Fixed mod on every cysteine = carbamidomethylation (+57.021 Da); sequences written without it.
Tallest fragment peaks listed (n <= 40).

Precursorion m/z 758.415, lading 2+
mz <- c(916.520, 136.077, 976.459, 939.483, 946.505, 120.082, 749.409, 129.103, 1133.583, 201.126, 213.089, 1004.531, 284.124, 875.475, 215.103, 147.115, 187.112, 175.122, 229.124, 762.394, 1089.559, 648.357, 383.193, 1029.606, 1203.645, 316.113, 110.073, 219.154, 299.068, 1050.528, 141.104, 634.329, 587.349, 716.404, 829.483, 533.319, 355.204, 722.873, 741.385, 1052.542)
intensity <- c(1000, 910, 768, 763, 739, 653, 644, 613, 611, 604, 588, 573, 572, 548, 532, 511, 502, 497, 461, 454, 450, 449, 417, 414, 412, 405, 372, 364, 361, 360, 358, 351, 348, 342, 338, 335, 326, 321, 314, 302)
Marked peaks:
175.122,y(1) +R
587.349,y(5)
716.404,y(6) +E
829.483,y(7) +L
916.520,y(8) +S
1029.606,y(9) +L
213.089,b(2)-NH3
749.409,prec-H2O++
Top candidate: QTEQLSLELEVAR (very high)
Mods: none; Elemental formula: C64H110N18O24; Calculated monoisotopic mass: 1514.7940 Da; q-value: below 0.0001; Order not fixed by the main ion series: Q1-Q4, L9-A12

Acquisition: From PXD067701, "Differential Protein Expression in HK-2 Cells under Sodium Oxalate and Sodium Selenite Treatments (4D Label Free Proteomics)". The sample analysed here came from Homo sapiens. Sample conditions: strain: HK-2; material: cells; treatment: sodium oxalate. enzyme=trypsin. Tandem mass spectra were obtained on Q Exactive by means of HCD fragmentation.